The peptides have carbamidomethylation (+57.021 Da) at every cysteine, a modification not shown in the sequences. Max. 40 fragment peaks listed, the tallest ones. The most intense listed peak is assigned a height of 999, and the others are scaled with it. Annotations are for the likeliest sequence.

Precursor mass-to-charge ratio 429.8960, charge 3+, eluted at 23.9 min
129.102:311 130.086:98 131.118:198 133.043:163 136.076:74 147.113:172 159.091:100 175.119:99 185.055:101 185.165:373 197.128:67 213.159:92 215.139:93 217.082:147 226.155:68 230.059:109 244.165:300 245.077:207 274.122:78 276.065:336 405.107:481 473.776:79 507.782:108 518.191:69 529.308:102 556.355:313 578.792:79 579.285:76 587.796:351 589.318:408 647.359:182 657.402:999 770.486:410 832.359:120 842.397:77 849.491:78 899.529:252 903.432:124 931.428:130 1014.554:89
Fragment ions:
y1 +K: 147.113
y2 +P: 244.165
y5 +GRV: 556.355
y6 +T: 657.402
y7 +I: 770.486
y8 +E: 899.529
y9 +D: 1014.554
y9++: 507.782
y10++ +C: 587.796
b2 +IC: 274.122
b4 +DE: 518.191
y1-H2O: 129.102
y1-NH3: 130.086
y2-H2O: 226.155
y10-H2O++: 578.792
y10-NH3++: 579.285
internal VP: 197.128
internal IT: 215.139
internal DE-CO: 217.082
internal DE: 245.077
internal CD: 276.065
internal CDE: 405.107
imm C(cam): 133.043
Shortlist:
* ICDEITGRVPK, 99%
Modifications: only the fixed ones
Theoretical neutral mass: 1286.6653 Da
Explained intensity: 68%
Taxon: Homo sapiens
Observed mass: 1286.666 Da
Order not shown by the fragments: G7-V9

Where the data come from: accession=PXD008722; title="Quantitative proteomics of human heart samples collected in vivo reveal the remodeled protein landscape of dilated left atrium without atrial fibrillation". Biological source: Homo sapiens. Deep label-free proteomics of cardiac biopsies taken during mitral valve surgery from patients with mitral valve regurgitation and dilated left atrium but no atrial fibrillation, comparing right atrium, left atrium and left ventricle. These runs cover only right atrial biopsies from three individuals, each pre-fractionated into 12 high-pH fractions. The sample: material: right atrium biopsy; clinical group: mitral valve regurgitation; fraction: 10. The peptides come from proteins digested with trypsin. Mass spectrometer: Q Exactive. Fragmentation method: HCD.